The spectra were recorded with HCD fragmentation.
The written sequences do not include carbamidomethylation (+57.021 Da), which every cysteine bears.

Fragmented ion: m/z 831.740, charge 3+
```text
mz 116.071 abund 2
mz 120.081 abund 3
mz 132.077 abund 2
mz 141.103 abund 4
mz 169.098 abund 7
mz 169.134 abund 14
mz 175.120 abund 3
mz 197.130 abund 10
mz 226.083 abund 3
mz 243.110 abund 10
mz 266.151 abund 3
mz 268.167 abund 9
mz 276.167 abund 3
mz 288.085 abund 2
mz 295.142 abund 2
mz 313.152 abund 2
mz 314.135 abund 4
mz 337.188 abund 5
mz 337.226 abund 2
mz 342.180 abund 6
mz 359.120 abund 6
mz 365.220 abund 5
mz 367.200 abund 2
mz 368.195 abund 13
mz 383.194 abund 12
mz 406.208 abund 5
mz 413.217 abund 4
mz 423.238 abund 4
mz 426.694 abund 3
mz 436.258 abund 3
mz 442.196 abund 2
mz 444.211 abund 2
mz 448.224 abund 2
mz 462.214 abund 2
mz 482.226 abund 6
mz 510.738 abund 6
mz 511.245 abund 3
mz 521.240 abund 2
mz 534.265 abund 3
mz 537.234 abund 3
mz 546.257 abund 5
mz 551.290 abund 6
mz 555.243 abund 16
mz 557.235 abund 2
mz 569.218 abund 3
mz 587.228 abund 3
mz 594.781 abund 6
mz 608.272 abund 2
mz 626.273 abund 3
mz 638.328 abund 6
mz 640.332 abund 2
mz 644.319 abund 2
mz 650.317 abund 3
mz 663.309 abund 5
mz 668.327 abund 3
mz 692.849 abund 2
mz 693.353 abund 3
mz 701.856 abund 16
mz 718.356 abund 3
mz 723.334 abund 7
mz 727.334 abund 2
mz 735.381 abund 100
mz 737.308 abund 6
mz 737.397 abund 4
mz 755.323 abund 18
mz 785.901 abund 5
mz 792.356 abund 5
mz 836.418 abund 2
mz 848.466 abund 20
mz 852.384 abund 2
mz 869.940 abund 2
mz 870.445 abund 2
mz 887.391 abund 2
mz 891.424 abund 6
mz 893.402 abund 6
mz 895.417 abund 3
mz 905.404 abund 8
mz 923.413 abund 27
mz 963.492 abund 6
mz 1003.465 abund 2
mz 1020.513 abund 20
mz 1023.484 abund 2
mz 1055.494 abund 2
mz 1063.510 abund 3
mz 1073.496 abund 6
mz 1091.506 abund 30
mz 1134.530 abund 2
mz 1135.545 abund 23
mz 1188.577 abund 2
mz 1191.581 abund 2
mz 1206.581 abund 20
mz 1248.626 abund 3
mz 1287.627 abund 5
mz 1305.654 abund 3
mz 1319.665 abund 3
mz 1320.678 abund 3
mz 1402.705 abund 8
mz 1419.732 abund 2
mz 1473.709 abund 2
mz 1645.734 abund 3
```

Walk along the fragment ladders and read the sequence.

The neutral mass calculated from the precursor m/z 831.740 and charge 3+ is 2492.198 Da.

The y-ion series, read from the C-terminus, with a start of 19.018 (water plus a proton):
y1 175.120: +156.102 = R
y2 276.167: +101.047 = T
y3 423.238: +147.071 = F
y4 551.290: +128.052 = Q
y5 638.328: +87.038 = S
y6 735.381: +97.053 = P
y7 848.466: +113.085 = L/I
y8 963.492: +115.026 = D
y9 1020.513: +57.021 = G
y10 1135.545: +115.032 = D
y11 1206.581: +71.036 = A
y12 1305.654: +99.073 = V
y13 1402.705: +97.051 = P
From the last y ion to the whole peptide (MH+): 1090.50 = a gap of unknown composition

b-ion ladder, read starting at the N-terminus, from a single proton (1.007):
b2 169.098: +168.091 = perhaps A + P (order unknown)
b3 266.151: +97.053 = P
b4 367.200: +101.049 = T
b5 482.226: +115.026 = D
b(n) 755.323: +273.097 = perhaps C(+57.02) + L/I, or S + W (order unknown)
b(n) 852.384: +97.061 = P
b(n) 923.413: +71.029 = A
b(n) 1091.506: +168.093 = perhaps A + P (order unknown)
b(n) 1287.627: +196.121 = perhaps P + V (order unknown)
b(n) 1645.734: +358.107 = a gap of unknown composition

Sequence with mass gaps: [168.091]PTD[273.097]PA[168.093]PVADGDLPSQFTR. Any L could be I.

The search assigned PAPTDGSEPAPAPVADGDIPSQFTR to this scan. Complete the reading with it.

168.091 Da is PA, whose residues add up to 168.090.
273.097 Da is GSE, whose residues add up to 273.096.
168.093 Da is PA, whose residues add up to 168.090.
Peptide mass: 2492.182 Da (calculated).

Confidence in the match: very strong, 99%
Assigned peaks: [(120.08, "imm(F)"), (141.10, "a2"), (169.10, "b2"), (169.13, "int PV-CO"), (175.12, "y1"), (197.13, "int PV"), (266.15, "b3"), (268.17, "int APV"), (276.17, "y2"), (288.09, "int DGD"), (295.14, "int PSQ-H2O"), (313.15, "int PSQ"), (314.14, "int PTD"), (337.19, "int PAPA"), (359.12, "int ADGD"), (365.22, "int PAPV"), (367.20, "b4"), (368.20, "y6++"), (383.19, "int PVAD"), (406.21, "y3-NH3"), (423.24, "y3"), (436.26, "int PAPVA"), (482.23, "b5"), (521.24, "b6-H2O"), (534.27, "y4-NH3"), (551.29, "y4"), (555.24, "int PVADGD"), (594.78, "y11-H2O++"), (608.27, "b7-H2O"), (638.33, "y5"), (644.32, "y12-H2O++"), (692.85, "y13-H2O++"), (693.35, "y13-H2O++ M+1"), (701.86, "y13++"), (718.36, "y6-NH3"), (727.33, "a8"), (735.38, "y6"), (737.31, "b8-H2O"), (755.32, "b8"), (785.90, "y15++"), (848.47, "y7"), (852.38, "b9"), (869.94, "y17++"), (870.45, "y17++ M+1"), (895.42, "a10"), (905.40, "b10-H2O"), (923.41, "b10"), (963.49, "y8"), (1020.51, "y9"), (1055.49, "y21-NH3++"), (1063.51, "a12"), (1073.50, "b12-H2O"), (1091.51, "b12"), (1135.55, "y10"), (1188.58, "y11-H2O"), (1206.58, "y11"), (1287.63, "b14"), (1305.65, "y12"), (1402.71, "y13"), (1645.73, "b18")]